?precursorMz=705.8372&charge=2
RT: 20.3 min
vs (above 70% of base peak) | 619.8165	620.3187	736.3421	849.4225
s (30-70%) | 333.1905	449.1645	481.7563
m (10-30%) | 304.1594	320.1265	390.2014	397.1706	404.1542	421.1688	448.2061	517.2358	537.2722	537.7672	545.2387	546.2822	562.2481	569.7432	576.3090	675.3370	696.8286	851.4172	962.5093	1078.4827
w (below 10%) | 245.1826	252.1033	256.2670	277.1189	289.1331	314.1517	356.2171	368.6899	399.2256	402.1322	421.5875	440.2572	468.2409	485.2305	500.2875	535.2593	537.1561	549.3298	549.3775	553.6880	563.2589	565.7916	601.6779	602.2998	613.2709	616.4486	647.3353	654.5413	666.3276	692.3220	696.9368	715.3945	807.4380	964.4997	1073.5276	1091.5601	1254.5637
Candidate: GDFELLC(cam)KDGTR [high]
Formula: C59H95N17O21S
Share of listed intensity explained: 65%
Bond coverage: 7 of 11
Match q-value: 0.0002
Measured neutral mass: 1409.660 Da
Stretches of unproven order: G1-D2, K8-D9, G10-R12
Peaks accounted for: 277.1189 int. FE, 289.1331 int. C(cam)K, 320.1265 b3, 333.1905 y3, 356.2171 int. ELL, 390.2014 int. FEL, 449.1645 b4, 481.7563 y8^2, 537.2722 y9-18^2, 537.7672 y9-17^2, 546.2822 y9^2, 562.2481 b5, 576.3090 y5, 619.8165 y10^2, 620.3187 y10^2 iso1, 675.3370 b6, 696.8286 parent-18^2, 736.3421 y6, 849.4225 y7, 962.5093 y8, 1073.5276 y9-18, 1078.4827 b9, 1091.5601 y9

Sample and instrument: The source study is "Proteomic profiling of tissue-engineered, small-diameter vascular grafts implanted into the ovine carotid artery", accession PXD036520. The sample was obtained from Ovis aries. Digestion was done with trypsin. The spectra were recorded on timsTOF Pro.